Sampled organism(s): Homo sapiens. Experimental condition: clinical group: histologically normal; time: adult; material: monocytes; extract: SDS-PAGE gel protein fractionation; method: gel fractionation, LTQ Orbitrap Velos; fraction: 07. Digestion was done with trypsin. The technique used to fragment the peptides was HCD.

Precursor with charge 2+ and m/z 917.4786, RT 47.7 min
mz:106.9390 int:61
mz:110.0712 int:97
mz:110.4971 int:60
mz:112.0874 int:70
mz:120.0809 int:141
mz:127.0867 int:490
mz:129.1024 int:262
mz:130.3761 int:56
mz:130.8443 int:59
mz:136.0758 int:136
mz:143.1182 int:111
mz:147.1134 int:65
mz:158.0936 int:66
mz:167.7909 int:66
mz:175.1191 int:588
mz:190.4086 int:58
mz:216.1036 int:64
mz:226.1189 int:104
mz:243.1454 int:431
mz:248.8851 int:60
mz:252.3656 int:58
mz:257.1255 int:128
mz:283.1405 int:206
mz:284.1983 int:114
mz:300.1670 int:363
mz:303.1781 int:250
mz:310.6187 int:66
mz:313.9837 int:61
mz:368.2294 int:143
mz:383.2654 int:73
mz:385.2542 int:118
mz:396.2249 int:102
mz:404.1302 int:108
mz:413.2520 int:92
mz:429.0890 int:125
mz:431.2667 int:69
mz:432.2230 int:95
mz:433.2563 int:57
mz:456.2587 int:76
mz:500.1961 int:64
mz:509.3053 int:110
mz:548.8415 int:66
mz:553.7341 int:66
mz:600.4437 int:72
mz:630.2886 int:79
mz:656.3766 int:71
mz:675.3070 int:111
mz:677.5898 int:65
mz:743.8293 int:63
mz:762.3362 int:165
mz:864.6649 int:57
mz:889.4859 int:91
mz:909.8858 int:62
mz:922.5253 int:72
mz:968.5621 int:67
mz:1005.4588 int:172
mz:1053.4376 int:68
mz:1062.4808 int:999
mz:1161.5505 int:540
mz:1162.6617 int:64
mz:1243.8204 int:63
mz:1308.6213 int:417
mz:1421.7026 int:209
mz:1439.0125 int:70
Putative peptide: (carb)-AKGILFVGSGVSGGEEGAR - 0.99
Molecular formula: C78H128N24O27
Error: +2.5 ppm
Explained intensity: 61%
Bond coverage: 12 of 18
Protein's organism: Homo sapiens
Neutral mass: 1832.943 Da
Order not shown by the fragments: A1-K2, S9-V11, G13-E15, G17-A18
Labelled peaks:
- Imm-R-17, 112.0874
- Imm-F, 120.0809
- y1-17, 158.0936
- y1, 175.1191
- b2-17, 226.1189
- b2, 243.1454
- b3-17, 283.1405
- internal GIL, 284.1983
- b3, 300.1670
- y3, 303.1781
- a4, 385.2542
- b4-17, 396.2249
- b4, 413.2520
- internal GILF, 431.2667
- y4, 432.2230
- b5-17, 509.3053
- b6-17, 656.3766
- y7, 675.3070
- y8, 762.3362
- y11, 1005.4588
- y12, 1062.4808
- y13, 1161.5505
- y14, 1308.6213
- y15, 1421.7026